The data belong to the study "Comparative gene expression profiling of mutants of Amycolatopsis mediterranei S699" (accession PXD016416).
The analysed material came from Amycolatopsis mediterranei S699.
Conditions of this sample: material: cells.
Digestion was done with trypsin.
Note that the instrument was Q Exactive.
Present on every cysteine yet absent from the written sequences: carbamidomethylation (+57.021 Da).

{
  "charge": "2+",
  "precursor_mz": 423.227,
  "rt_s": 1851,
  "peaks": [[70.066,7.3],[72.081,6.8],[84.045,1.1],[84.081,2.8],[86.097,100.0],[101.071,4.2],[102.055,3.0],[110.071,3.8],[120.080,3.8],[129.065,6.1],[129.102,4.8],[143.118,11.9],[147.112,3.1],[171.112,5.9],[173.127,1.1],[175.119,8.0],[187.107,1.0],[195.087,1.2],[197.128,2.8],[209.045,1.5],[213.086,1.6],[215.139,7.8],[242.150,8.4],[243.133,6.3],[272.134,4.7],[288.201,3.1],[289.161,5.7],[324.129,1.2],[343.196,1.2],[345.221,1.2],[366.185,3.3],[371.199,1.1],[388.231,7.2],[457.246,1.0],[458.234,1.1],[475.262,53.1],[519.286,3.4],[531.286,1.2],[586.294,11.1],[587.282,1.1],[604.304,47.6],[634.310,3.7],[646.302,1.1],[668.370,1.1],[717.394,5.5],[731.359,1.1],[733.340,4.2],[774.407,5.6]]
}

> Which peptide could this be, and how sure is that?
AGLESVNR
Estimated confidence: almost certain, 99%
Other candidates: none in contention

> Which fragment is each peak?
| m/z | ion |
|---|---|
| 72.081 | Imm-V |
| 84.045 | Imm-E-H2O |
| 86.097 | Imm-L/I |
| 101.071 | a2 |
| 102.055 | Imm-E |
| 129.065 | b2 |
| 143.118 | internal GL-CO |
| 171.112 | internal GL |
| 175.119 | y1 |
| 187.107 | internal SV |
| 215.139 | internal LE-CO |
| 242.150 | b3 |
| 243.133 | internal LE |
| 272.134 | y2-NH3 |
| 289.161 | y2 |
| 388.231 | y3 |
| 457.246 | y4-H2O |
| 458.234 | y4-NH3 |
| 475.262 | y4 |
| 586.294 | y5-H2O |
| 587.282 | y5-NH3 |
| 604.304 | y5 |
| 717.394 | y6 |
| 774.407 | y7 |

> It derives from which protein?
Enoyl-[acyl-carrier-protein] reductase [NADH] (RAM_25150, A0A9R0NZJ6), residues 162 to 169.

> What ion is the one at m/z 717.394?
The peak at m/z 717.394 belongs to y6, i.e. the last 6 residues (LESVNR), charge 1+.